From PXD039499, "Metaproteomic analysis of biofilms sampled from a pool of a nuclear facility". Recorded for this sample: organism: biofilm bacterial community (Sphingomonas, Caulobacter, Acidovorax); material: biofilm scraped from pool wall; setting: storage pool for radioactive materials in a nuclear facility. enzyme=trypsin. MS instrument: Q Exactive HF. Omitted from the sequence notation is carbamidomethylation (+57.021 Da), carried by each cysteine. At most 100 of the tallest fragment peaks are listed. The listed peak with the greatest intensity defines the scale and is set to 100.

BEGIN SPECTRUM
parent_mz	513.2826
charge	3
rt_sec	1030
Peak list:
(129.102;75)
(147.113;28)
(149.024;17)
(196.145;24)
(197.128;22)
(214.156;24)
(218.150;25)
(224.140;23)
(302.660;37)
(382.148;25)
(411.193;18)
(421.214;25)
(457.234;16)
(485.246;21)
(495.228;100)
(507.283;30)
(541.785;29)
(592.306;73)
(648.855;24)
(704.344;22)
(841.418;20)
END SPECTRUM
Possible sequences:
#1 QLITGIAHDKNEAK (prob. 99%)
Modifications: none
Calculated mass: 1536.8260 Da
Precursor error: -0.0 ppm
Explained intensity: 55%
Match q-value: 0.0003
Order taken from the database: Q1-L2, G5-A7, H8-E12
Matched peaks: [(147.113, "y1"), (218.150, "y2"), (841.418, "y7"), (421.214, "y7++"), (541.785, "y10++"), (592.306, "y11++"), (648.855, "y12++"), (129.102, "y1-H2O"), (224.140, "b2-H2O"), (214.156, "a2"), (507.283, "precursor-H2O+++")]